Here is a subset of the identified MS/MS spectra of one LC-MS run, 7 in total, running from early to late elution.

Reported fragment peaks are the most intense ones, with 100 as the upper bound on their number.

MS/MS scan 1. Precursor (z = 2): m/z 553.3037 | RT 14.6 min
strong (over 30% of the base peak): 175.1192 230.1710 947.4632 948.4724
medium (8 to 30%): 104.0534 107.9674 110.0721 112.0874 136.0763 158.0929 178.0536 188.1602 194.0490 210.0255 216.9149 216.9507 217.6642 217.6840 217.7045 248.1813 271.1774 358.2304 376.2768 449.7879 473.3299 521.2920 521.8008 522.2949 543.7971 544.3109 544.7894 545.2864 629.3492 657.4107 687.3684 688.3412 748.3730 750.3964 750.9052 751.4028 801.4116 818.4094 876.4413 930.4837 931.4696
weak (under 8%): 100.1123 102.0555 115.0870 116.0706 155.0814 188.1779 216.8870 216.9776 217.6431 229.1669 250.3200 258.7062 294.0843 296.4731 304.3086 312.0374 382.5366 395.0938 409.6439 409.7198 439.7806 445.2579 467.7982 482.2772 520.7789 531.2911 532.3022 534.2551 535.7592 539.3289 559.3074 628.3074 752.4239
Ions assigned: 175.1192 -> y1 | 230.1710 -> tag ion | 687.3684 -> b4 | 818.4094 -> b5 | 931.4696 -> b6 | 358.2304 -> b1 | 104.0534 -> immonium M | 158.0929 -> y1-NH3 | 112.0874 -> immonium R-NH3 | 748.3730 -> y6 | 544.7894 -> precursor-NH3++ | 271.1774 -> y2-NH3 | 559.3074 -> b3 | 445.2579 -> b2
Proposed sequence: [TMT6plex]-QSNQMLR
Certainty: 95%
Mods: a TMT 6/10/11-plex tag on the N-terminus; Bond coverage: 6 of 6; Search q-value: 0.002; Species: Rattus norvegicus

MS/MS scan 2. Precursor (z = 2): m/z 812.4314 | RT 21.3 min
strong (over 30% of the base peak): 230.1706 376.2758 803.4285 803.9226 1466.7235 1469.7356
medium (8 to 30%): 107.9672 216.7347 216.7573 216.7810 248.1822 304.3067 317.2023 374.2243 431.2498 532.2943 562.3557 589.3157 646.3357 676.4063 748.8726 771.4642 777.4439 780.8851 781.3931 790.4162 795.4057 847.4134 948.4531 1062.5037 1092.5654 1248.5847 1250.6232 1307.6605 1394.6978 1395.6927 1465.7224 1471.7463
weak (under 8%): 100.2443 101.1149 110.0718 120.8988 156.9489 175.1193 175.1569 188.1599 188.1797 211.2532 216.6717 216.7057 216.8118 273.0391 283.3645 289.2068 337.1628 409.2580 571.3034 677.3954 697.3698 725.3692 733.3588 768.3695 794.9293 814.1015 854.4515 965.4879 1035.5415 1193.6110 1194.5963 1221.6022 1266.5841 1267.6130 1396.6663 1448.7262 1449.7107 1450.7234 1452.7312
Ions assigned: 230.1706 -> tag ion | 803.9226 -> precursor-NH3++ | 376.2758 -> y1 | 803.4285 -> precursor-H2O++ | 317.2023 -> b1 | 562.3557 -> y2 | 1062.5037 -> b10 | 1248.5847 -> b11 | 1307.6605 -> y11 | 676.4063 -> y3 | 532.2943 -> b4 | 1092.5654 -> y8 | 777.4439 -> y4 | 948.4531 -> b9 | 431.2498 -> b3 | 374.2243 -> b2 | 589.3157 -> b5 | 1250.6232 -> y10 | 646.3357 -> b6 | 847.4134 -> b8 | 1193.6110 -> y9 | 1035.5415 -> y7 | 571.3034 -> b5-H2O | 289.2068 -> a1
Proposed sequence: [TMT6plex]-SGGTGGSNTNWK[TMT6plex]
Certainty: 99%
Mods: a TMT 6/10/11-plex tag on the N-terminus and a TMT 6/10/11-plex tag on K12; Bond coverage: 10 of 11; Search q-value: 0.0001; Species: Rattus norvegicus

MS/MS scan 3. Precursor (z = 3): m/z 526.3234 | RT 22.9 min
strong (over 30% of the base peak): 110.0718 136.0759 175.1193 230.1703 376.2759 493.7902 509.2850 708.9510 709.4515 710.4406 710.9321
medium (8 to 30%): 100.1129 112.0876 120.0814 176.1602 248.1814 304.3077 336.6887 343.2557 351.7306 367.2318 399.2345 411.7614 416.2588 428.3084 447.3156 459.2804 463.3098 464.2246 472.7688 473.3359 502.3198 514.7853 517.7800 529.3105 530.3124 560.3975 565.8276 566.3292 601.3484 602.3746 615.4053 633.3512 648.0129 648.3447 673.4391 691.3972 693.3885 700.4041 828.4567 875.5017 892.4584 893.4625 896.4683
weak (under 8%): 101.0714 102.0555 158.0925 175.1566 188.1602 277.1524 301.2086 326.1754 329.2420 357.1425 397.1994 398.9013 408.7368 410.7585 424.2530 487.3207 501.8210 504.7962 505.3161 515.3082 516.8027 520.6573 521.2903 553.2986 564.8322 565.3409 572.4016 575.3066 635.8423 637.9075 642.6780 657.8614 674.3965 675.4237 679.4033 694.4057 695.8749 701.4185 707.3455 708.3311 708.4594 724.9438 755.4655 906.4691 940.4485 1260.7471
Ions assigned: 230.1703 -> tag ion | 376.2759 -> y1 | 509.2850 -> b5++ | 351.7306 -> b2++ | 560.3975 -> y3 | 416.2588 -> b3++ | 447.3156 -> y2 | 566.3292 -> b6++ isotope | 565.8276 -> b6++ | 875.5017 -> y6 | 601.3484 -> b7++ | 675.4237 -> y4 | 102.0555 -> immonium E
Proposed sequence: [TMT6plex]-K[TMT6plex]DEADLAK[TMT6plex]
Certainty: 90%
Mods: a TMT 6/10/11-plex tag on the N-terminus, a TMT 6/10/11-plex tag on K1 and a TMT 6/10/11-plex tag on K8; Bond coverage: 6 of 7; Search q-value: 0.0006; Species: Rattus norvegicus

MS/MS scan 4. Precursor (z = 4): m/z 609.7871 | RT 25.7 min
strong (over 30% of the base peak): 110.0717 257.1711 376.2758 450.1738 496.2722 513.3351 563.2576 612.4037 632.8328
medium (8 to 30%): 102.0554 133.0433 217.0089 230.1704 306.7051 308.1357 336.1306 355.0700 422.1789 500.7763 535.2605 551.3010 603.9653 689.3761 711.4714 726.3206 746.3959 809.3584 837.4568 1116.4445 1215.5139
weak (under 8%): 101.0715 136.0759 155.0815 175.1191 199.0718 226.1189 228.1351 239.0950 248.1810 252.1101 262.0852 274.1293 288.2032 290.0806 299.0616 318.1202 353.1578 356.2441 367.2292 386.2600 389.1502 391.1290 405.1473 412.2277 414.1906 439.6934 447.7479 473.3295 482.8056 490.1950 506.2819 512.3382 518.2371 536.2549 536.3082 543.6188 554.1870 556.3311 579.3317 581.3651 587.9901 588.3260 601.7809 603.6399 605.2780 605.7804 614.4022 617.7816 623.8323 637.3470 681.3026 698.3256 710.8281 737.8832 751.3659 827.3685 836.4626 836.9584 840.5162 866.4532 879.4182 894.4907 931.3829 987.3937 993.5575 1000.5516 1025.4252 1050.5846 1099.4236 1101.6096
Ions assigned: 376.2758 -> y1 | 110.0717 -> immonium H | 230.1704 -> tag ion | 102.0554 -> immonium E | 133.0433 -> immonium C(cam) | 637.3470 -> y3 | 136.0759 -> immonium Y | 879.4182 -> b5 | 710.8281 -> y8++ | 101.0715 -> immonium Q | 536.3082 -> y2 | 751.3659 -> b4 | 506.2819 -> b2 | 601.7809 -> b7++ | 617.7816 -> y7++ | 536.2549 -> y6++ | 605.2780 -> precursor-H2O++++
Proposed sequence: [TMT6plex]-EFMNQHWYHC[Carbamidomethyl]HTC[Carbamidomethyl]K[TMT6plex]
Certainty: 99%
Mods: a TMT 6/10/11-plex tag on the N-terminus, carbamidomethylation on C10, carbamidomethylation on C13 and a TMT 6/10/11-plex tag on K14; Bond coverage: 9 of 13; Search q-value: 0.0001

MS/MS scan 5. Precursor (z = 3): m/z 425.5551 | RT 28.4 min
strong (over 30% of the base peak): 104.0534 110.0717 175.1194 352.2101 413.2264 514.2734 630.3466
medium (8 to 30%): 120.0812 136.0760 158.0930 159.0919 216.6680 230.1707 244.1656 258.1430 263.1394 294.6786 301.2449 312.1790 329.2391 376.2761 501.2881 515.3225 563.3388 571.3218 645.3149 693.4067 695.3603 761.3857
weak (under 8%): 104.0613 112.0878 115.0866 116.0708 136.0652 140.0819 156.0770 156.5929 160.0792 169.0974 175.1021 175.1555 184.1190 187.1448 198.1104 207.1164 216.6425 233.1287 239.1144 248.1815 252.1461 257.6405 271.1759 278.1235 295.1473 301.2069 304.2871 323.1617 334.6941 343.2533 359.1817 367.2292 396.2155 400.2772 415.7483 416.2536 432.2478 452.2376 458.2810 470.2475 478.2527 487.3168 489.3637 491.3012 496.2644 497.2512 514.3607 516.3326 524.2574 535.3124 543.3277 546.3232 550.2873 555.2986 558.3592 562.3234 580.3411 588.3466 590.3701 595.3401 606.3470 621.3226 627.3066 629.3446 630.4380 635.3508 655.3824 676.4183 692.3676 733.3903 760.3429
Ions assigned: 630.3466 -> b3 | 175.1194 -> y1 | 514.2734 -> y4 | 110.0717 -> immonium H | 104.0534 -> immonium M | 413.2264 -> y3 | 230.1707 -> tag ion | 329.2391 -> b1 | 312.1790 -> y2 | 159.0919 -> immonium W | 761.3857 -> b4 | 301.2449 -> a1 | 645.3149 -> y5 | 515.3225 -> b2 | 158.0930 -> y1-NH3 | 207.1164 -> y3++ | 112.0878 -> immonium R-NH3 | 239.1144 -> int(TH) | 760.3429 -> y6 | 156.5929 -> y2++ | 257.6405 -> y4++ | 497.2512 -> y4-NH3 | 496.2644 -> y4-H2O | 323.1617 -> y5++ | 198.1104 -> y3-H2O++ | 627.3066 -> y5-H2O | 733.3903 -> a4
Proposed sequence: [TMT6plex]-VWDMTTHR
Certainty: 99%
Mods: a TMT 6/10/11-plex tag on the N-terminus; Bond coverage: 7 of 7; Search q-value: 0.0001; Species: Rattus norvegicus

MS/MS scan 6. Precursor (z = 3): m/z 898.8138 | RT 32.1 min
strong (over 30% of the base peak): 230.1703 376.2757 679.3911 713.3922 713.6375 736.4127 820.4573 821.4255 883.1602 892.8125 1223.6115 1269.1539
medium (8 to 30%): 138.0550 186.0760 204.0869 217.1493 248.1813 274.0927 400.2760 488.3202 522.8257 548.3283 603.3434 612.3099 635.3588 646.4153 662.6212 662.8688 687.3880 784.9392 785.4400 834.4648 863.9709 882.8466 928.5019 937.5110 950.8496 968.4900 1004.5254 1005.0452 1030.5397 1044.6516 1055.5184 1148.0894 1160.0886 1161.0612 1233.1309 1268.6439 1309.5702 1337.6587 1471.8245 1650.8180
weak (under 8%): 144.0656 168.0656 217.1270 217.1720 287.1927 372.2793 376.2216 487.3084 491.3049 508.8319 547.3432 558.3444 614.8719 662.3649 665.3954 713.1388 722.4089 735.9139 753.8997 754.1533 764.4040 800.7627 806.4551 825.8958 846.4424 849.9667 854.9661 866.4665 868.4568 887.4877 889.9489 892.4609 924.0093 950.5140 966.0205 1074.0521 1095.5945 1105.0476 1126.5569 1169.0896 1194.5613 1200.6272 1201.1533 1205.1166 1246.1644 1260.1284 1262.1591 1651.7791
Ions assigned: 736.4127 -> b10++ | 376.2757 -> y1 | 821.4255 -> y6 | 230.1703 -> tag ion | 820.4573 -> b12++ | 892.8125 -> precursor-H2O+++ | 679.3911 -> b9++ | 1223.6115 -> y10 | 1160.0886 -> b19++ | 635.3588 -> y4 | 1055.5184 -> y8 | 863.9709 -> b13++ | 522.8257 -> b6++ | 968.4900 -> y7 | 1030.5397 -> b16++ | 687.3880 -> b5 | 612.3099 -> y10++ | 400.2760 -> b2 | 928.5019 -> b14-H2O++ | 937.5110 -> b14++ | 1337.6587 -> y11 | 1044.6516 -> b6 | 1004.5254 -> y15++ | 785.4400 -> b11++ isotope | 1148.0894 -> y18++ | 548.3283 -> y3 | 1471.8245 -> b10 | 784.9392 -> b11++ | 966.0205 -> b15++ | 854.9661 -> b13-H2O++ | 1126.5569 -> y9 | 614.8719 -> b8++ | 764.4040 -> y5 | 825.8958 -> y14++ | 287.1927 -> b1 | 1074.0521 -> b17++ | 487.3084 -> b3 | 372.2793 -> a2 | 491.3049 -> y2 | 558.3444 -> b4
Proposed sequence: [TMT6plex]-GISAEK[TMT6plex]PSENPASFGESGDK[TMT6plex]
Certainty: 99%
Mods: a TMT 6/10/11-plex tag on the N-terminus, a TMT 6/10/11-plex tag on K6 and a TMT 6/10/11-plex tag on K20; Bond coverage: 18 of 19; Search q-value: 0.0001; Species: Rattus norvegicus

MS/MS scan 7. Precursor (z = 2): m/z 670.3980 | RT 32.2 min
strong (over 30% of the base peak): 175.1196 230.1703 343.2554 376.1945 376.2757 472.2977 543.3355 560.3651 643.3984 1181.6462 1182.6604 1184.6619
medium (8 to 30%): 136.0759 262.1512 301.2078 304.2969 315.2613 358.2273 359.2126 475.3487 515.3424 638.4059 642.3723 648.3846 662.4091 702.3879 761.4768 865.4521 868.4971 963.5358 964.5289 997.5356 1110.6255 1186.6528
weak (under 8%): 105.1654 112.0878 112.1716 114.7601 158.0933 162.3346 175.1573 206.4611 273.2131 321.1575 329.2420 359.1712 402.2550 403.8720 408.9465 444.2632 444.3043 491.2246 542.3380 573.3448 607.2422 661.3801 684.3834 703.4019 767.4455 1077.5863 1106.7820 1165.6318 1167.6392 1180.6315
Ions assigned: 230.1703 -> tag ion | 472.2977 -> b2 | 376.2757 -> y1 | 343.2554 -> b1 | 638.4059 -> y3 | 702.3879 -> b4 | 964.5289 -> b6 | 997.5356 -> y6 | 865.4521 -> b5 | 868.4971 -> y5 | 315.2613 -> a1 | 475.3487 -> y2 | 136.0759 -> immonium Y | 573.3448 -> b3 | 767.4455 -> y4 | 444.3043 -> a2 | 684.3834 -> b4-H2O
Proposed sequence: [TMT6plex]-LETEYVK[TMT6plex]
Certainty: 99%
Mods: a TMT 6/10/11-plex tag on the N-terminus and a TMT 6/10/11-plex tag on K7; Bond coverage: 6 of 6; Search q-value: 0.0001; Species: Rattus norvegicus

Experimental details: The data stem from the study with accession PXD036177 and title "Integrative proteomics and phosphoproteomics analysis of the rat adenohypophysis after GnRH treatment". Species sampled: Rattus norvegicus. Proteins were cut into peptides with trypsin. Acquired on Q Exactive HF with HCD.